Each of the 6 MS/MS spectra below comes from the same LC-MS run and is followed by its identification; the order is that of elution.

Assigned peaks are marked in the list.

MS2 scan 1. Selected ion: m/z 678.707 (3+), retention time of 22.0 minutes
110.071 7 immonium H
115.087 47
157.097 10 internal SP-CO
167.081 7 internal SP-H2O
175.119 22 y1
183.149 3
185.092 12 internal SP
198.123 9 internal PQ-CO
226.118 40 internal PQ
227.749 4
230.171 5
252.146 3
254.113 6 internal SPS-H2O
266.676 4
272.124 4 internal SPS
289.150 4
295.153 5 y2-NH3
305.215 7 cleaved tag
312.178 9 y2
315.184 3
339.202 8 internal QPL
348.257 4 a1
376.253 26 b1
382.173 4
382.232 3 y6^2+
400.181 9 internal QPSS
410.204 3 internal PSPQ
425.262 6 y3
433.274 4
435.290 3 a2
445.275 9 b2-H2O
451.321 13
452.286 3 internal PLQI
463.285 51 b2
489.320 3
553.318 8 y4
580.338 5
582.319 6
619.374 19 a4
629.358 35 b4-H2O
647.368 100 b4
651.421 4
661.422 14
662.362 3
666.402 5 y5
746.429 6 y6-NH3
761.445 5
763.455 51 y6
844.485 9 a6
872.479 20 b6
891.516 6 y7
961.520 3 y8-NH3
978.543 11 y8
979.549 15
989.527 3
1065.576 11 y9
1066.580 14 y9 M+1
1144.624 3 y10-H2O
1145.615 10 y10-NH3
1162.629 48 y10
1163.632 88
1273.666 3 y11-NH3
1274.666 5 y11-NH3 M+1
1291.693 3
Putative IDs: {"(+304.21)-ASPSPQPSSQPLQIHR": "99%"}
Molecular formula: C82[13C]7H145N25[15N]2O27; Backbone bonds with an ion: 13 of 15

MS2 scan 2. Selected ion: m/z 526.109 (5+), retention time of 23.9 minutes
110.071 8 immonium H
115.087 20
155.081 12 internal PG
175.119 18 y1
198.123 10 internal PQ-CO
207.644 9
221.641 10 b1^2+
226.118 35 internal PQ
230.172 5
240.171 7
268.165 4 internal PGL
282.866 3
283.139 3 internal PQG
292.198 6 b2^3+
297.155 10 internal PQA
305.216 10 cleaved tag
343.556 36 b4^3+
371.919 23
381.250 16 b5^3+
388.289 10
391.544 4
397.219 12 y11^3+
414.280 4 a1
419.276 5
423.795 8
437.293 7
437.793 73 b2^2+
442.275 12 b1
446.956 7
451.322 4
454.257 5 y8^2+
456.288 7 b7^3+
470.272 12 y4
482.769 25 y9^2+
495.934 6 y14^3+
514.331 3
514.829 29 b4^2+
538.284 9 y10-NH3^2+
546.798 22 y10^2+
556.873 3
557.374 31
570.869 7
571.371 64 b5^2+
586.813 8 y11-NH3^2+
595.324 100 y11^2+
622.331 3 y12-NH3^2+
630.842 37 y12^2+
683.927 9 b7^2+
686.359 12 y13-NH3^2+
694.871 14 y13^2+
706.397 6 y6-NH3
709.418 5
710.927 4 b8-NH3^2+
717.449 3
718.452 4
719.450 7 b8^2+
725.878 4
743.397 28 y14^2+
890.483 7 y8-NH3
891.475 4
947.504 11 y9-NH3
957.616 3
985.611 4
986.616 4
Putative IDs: {"(+304.21)-HK(+304.21)PGLPQAPQGPSPRPPTR": "99%"}
Molecular formula: C105[13C]14H194N32[15N]4O30; Backbone bonds with an ion: 12 of 18

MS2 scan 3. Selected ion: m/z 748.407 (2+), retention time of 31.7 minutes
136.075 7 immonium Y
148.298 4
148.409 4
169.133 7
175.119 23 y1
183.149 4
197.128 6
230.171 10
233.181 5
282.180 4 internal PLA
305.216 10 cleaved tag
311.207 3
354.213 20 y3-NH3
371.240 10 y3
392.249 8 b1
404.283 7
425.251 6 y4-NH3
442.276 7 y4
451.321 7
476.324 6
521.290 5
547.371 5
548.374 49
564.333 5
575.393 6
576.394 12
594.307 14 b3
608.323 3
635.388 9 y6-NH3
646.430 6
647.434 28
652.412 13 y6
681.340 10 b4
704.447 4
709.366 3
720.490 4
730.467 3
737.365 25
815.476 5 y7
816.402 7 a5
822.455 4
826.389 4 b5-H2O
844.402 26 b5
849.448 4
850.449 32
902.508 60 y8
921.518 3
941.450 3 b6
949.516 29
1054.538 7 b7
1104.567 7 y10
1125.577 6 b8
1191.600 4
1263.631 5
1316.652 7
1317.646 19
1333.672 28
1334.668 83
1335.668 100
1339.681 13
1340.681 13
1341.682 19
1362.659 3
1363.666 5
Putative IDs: {"(+304.21)-SSDSYPLAPVR": "99%"}
Molecular formula: C60[13C]7H107N15[15N]2O21; Backbone bonds with an ion: 8 of 10

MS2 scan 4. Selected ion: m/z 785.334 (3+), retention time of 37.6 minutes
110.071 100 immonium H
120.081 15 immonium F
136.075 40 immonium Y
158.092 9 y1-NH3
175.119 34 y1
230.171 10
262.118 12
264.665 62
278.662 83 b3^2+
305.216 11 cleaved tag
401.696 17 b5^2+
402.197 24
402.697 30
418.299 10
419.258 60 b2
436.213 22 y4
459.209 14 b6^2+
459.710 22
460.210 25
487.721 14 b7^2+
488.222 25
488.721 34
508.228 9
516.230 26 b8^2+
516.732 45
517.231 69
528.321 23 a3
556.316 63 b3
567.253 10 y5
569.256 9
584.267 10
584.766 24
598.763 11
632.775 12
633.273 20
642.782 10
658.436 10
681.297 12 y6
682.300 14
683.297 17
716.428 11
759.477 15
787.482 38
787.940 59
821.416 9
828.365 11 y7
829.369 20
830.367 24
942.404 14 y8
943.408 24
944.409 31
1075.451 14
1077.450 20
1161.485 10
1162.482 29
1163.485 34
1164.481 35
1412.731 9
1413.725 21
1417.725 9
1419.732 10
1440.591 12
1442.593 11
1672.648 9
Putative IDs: {"(+304.21)-GGHMDDGGYSMNFNMSSSR": "99%"}
Molecular formula: C89[13C]7H145N27[15N]2O34S3; Backbone bonds with an ion: 12 of 18

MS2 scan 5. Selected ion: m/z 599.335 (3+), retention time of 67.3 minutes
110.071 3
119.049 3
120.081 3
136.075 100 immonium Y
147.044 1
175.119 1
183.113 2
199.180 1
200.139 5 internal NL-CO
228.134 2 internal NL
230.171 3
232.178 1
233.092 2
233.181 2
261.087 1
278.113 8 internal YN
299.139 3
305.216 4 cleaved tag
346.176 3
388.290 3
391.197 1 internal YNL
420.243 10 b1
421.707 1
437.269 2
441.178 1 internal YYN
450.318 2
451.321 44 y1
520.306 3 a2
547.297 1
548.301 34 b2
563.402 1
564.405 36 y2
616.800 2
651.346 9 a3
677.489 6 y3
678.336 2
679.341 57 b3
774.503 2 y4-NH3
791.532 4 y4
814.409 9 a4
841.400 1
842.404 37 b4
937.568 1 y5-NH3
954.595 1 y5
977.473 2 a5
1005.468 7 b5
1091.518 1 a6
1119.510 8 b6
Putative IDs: {"(+304.21)-DQMYYNLLK(+304.21)": "99%"}
Molecular formula: C70[13C]14H132N14[15N]4O22S; Backbone bonds with an ion: 8 of 8

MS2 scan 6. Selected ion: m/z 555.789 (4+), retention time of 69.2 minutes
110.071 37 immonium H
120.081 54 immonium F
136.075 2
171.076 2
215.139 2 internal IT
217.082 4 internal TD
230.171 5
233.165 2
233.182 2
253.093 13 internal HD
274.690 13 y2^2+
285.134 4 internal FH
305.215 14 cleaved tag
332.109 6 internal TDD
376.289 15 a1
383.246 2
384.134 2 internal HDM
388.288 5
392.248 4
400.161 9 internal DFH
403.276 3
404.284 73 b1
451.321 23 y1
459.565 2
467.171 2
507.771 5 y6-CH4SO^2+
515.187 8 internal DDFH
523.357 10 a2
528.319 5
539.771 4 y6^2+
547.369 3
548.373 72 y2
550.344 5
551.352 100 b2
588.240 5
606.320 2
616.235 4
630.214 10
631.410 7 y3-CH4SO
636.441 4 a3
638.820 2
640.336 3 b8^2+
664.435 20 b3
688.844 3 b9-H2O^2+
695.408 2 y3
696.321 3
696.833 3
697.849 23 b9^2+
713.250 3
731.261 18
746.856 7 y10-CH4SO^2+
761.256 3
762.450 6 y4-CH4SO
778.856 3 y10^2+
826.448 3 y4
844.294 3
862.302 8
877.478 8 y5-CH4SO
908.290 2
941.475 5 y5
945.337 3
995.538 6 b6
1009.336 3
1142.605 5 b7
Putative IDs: {"(+304.21)-VFITDDFHDMM(+15.99)PK(+304.21)": "95%"}
Molecular formula: C88[13C]14H156N18[15N]4O28S2; Backbone bonds with an ion: 10 of 12

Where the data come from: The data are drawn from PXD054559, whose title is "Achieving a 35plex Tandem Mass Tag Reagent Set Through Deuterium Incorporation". This sample is of Homo sapiens origin. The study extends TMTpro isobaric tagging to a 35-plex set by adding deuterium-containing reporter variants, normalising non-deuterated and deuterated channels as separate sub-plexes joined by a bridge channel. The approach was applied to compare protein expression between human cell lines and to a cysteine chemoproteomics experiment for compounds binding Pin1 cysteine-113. Experimental condition: material: cells. The proteins had been digested by trypsin. These are HCD spectra.